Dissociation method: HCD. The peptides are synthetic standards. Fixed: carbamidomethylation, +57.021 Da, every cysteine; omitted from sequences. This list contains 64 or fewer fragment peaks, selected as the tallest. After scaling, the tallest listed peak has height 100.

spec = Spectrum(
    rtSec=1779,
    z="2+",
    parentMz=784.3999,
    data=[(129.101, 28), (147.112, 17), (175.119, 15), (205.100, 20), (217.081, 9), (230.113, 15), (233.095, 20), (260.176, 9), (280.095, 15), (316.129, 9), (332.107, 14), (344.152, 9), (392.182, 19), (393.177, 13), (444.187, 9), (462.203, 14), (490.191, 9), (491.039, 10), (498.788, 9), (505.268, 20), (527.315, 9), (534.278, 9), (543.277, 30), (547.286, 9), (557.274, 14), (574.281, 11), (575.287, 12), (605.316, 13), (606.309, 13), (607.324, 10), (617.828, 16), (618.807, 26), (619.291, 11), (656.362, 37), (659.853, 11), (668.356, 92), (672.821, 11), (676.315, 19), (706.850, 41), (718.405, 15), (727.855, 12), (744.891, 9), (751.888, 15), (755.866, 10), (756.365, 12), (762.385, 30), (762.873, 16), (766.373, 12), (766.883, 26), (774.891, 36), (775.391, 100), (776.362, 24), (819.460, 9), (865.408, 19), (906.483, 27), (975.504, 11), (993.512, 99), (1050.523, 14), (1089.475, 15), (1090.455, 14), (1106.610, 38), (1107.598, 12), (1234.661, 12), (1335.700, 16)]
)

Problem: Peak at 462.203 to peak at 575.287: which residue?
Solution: The gap amounts to 113.084; the matching residue is leucine or isoleucine (L/I) at residue mass 113.084.

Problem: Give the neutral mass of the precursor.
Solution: 1566.785 Da = 2 × (m/z − 1.00728).

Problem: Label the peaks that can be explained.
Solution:
y1 +K	147.112
y4 +RCA	534.278
y5 +A	605.316
y6 +L	718.405
y7 +T	819.460
y8 +S	906.483
y9 +S	993.512
y10 +L	1106.610
y11 +Q	1234.661
y11^2+	617.828
y12 +T	1335.700
y12^2+	668.356
b2 +TM	233.095
b4 +TQ	462.203
b5 +L	575.287
y1-H2O	129.101
y9-H2O	975.504
y12-NH3^2+	659.853
b3-H2O	316.129
b4-H2O	444.187
b5-H2O	557.274
a2	205.100
parent-H2O^2+	775.391
internal-TQ	230.113

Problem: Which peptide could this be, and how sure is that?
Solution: TMTQLSSTLARCAK (near certain, 99%)

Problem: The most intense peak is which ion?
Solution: m/z 775.391 is identified as parent-H2O^2+, representing the whole peptide after loss of water.